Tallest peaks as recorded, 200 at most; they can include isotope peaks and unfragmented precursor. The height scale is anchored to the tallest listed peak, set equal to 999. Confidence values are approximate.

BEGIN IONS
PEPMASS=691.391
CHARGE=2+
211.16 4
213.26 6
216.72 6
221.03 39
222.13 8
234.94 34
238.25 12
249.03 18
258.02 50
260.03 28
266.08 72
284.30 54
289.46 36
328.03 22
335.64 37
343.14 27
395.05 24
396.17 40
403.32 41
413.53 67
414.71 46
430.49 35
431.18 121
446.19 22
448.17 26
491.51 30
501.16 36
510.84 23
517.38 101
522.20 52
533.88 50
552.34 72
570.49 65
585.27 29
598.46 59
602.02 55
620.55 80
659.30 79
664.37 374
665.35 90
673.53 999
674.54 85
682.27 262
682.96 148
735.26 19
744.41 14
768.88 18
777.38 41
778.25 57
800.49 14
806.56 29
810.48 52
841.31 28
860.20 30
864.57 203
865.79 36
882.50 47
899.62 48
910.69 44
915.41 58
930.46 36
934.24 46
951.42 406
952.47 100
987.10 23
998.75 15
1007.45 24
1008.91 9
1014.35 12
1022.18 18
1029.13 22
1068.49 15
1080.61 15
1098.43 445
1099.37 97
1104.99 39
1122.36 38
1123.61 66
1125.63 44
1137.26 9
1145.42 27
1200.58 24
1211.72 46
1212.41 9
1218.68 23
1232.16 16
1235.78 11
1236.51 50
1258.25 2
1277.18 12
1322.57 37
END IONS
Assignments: 517.38 y5, 664.37 y6, 777.38 y7, 864.57 y8, 951.42 y9, 1098.43 y10, 1211.72 y11, 284.30 b2, 431.18 b3, 266.08 b2-H2O, 501.16 b4-NH3, 1218.68 b11-NH3, 403.32 a3, 682.27 precursor-H2O++, 665.35 y6 M+1, 1099.37 y10 M+1
Sequences that fit:
#1 (+42.01)-QLFSSLFSGILK (moderate)

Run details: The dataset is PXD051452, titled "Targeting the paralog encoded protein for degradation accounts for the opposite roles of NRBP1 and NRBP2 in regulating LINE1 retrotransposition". Origin (species): Homo sapiens. CHAPS lysis, anti-NRBP1/2 or IgG immunoprecipitation on Protein G Dynabeads, 4–12% Bis-Tris gel, in-gel trypsin digestion; nanoLC C18 on LTQ Orbitrap XL (TOP5) or Orbitrap Elite (TOP25), data-dependent acquisition. Sample conditions: strain: MCF-7; material: cells; extract: immunoprecipitate, in-gel trypsin digest. The protease used was trypsin. Fragment m/z values are accurate only to about 0.5.